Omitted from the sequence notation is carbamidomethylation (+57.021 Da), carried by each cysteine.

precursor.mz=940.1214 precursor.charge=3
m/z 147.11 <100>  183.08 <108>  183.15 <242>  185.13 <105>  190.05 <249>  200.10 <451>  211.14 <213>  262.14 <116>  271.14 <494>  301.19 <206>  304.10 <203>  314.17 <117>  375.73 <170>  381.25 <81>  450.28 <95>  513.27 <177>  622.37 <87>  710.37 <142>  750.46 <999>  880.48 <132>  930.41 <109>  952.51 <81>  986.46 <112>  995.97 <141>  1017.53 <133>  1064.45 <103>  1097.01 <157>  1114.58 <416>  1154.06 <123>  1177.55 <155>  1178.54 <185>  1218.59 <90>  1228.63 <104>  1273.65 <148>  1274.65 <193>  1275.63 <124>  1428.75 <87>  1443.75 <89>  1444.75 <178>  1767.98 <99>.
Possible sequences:
#1 AQALEISDGFDQDSLNPHGISTFIDK, 0.99
Modifications: none; Molecular formula: C123H188N32O44; Calculated mass: 2817.3457 Da; Mass error: -1.2 ppm; Share of listed intensity explained: 39%; Protein match: Serum paraoxonase/lactonase 3 (Pon3, Q68FP2); Position in protein: 97-122
Identified fragments: y1 147.11; b2-17 183.08; b2 200.10; y2 262.14; b3 271.14; ALE internal 314.17; b5 513.27; y6 710.37; y8 880.48; y18^2 995.97; y9 1017.53; y20^2 1097.01; y10 1114.58; y11 1228.63; y13 1428.75

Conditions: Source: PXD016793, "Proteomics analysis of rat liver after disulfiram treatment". Sample source (organism): Rattus norvegicus. Recorded for this sample: strain: Sprague-Dawley; material: liver; treatment: disulfiram; dose: 100 mg/kg body weight; medium: standard diet; time: 12 weeks. The proteins underwent trypsin digestion. Fragmentation by HCD; spectra measured on Q Exactive.